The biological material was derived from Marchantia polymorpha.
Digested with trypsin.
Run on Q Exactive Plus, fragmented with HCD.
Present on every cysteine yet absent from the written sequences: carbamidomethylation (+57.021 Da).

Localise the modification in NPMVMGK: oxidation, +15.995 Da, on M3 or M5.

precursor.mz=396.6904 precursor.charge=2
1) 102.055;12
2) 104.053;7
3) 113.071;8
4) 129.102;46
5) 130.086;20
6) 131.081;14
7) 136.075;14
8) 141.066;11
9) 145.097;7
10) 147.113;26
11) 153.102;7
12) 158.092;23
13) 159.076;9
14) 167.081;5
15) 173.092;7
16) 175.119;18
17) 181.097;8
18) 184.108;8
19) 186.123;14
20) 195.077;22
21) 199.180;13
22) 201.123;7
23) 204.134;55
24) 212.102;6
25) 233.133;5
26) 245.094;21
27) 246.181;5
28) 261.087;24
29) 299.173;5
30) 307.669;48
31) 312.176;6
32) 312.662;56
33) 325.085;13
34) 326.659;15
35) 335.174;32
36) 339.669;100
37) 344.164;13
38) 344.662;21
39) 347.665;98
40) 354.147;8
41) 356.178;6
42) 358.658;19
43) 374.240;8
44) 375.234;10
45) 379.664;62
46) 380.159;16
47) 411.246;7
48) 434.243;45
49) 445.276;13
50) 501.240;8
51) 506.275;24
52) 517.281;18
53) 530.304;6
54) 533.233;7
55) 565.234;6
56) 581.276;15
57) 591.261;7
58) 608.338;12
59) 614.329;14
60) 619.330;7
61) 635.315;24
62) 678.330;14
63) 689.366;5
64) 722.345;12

M3 accounts for y3 at 335.174 and y4 at 434.243, which M5 cannot do. The residue carrying it is M3: NPM(ox)VMGK.

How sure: near certain, 99%
Fragment annotation: y1 +K (147.113) | y2 +G (204.134) | y3 +M (335.174) | y4 +V (434.243) | y5 +M(ox) (581.276) | y6 +P (678.330) | y6(2+) (339.669) | b2 +NP (212.102) | y1-H2O (129.102) | y1-NH3 (130.086) | y2-H2O (186.123) | y5-CH4SO (517.281) | y6-CH4SO (614.329) | y6-CH4SO(2+) (307.669) | b2-NH3 (195.077) | a2 (184.108) | PM(ox)V internal (344.164) | immonium M (104.053)